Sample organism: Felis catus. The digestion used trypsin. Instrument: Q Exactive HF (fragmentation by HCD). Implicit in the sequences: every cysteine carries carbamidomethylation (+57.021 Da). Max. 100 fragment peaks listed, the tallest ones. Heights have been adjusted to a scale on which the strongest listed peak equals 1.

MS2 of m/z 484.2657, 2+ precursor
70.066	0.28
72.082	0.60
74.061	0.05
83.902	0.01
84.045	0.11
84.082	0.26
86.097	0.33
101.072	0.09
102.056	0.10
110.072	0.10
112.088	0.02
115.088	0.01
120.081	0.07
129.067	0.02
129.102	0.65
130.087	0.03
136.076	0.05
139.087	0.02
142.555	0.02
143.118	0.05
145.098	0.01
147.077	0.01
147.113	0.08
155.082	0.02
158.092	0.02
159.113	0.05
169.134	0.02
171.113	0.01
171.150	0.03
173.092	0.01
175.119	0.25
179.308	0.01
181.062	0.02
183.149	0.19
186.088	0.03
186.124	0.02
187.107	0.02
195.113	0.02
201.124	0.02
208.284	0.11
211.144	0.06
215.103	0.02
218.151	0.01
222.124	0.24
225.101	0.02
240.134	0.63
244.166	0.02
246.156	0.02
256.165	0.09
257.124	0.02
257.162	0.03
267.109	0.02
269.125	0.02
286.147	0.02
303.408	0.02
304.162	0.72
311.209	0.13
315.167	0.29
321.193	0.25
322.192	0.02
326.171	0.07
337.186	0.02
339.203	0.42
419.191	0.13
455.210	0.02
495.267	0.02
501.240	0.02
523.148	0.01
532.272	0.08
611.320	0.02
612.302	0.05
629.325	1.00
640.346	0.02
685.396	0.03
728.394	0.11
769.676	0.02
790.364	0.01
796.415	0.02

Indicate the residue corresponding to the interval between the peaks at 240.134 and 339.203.
Gap of 99.069 observed, consistent with residue mass 99.068 for valine (V).

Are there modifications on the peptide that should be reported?
Yes, as follows: cyclisation to pyroglutamate on the N-terminus.

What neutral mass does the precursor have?
966.517 Da, i.e. (m/z − 1.00728) × 2.

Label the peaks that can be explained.
70.07	immonium P
72.08	immonium V
84.05	a1
84.08	immonium K-NH3
86.10	immonium L/I
101.07	immonium Q
102.06	immonium E
112.09	immonium R-NH3
158.09	y1-NH3
175.12	y1
183.15	int PI-CO
211.14	int PI
222.12	b2-H2O
240.13	b2
304.16	y2
311.21	a3
315.17	y5++
321.19	b3-H2O
326.17	int PID
339.20	b3
419.19	y3
455.21	int PIDE
532.27	y4
611.32	y5-H2O
612.30	y5-NH3
629.33	y5
728.39	y6

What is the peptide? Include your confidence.
* [-17.0265]-QKVPIDER - 0.99